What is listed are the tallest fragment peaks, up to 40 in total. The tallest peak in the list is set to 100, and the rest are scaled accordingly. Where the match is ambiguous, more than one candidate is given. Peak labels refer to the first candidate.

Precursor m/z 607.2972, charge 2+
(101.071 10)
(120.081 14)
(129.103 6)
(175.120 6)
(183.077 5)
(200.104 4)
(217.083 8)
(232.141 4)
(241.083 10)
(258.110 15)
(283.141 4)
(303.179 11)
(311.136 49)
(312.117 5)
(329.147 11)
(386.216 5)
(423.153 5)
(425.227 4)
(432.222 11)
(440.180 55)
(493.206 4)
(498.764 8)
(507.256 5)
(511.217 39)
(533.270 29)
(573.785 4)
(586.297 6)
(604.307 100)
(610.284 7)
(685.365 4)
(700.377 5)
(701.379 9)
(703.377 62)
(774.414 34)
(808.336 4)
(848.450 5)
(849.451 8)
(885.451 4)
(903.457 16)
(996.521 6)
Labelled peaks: 175.120 y1 +R; 232.141 y2 +G; 303.179 y3 +A; 432.222 y4 +E; 533.270 y5 +T; 604.307 y6 +A; 703.377 y7 +V; 774.414 y8 +A; 903.457 y9 +E; 183.077 b2 +(pyro)-QA; 311.136 b3 +Q; 440.180 b4 +E; 511.217 b5 +A; 610.284 b6 +V; 586.297 y6-18; 685.365 y7-18; 885.451 y9-18; 507.256 y10-18(2+); 423.153 b4-17; 493.206 b5-18; 283.141 a3; 200.104 int AQ; 258.110 int QE; 329.147 int AQE; 101.071 immonium Q
Peptide call: (pyro)-QAQEAVATEAGR
Probability correct: 0.99
Also possible: none
Cleavages seen: 10 of 11
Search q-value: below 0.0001
Organism: Nitratidesulfovibrio vulgaris

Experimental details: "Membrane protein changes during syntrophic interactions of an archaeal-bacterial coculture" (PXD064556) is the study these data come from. Organisms in this study: Nitratidesulfovibrio vulgaris str. Hildenborough and Methanococcus maripaludis S2. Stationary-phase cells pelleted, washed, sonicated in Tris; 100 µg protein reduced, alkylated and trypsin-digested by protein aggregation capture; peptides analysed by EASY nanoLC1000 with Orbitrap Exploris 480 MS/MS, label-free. Sample details: material: whole cells; medium: CCMA medium, anaerobic, 37 °C; time: stationary phase. The sample was digested using trypsin. MS/MS on Orbitrap Exploris 480, fragmentation by HCD.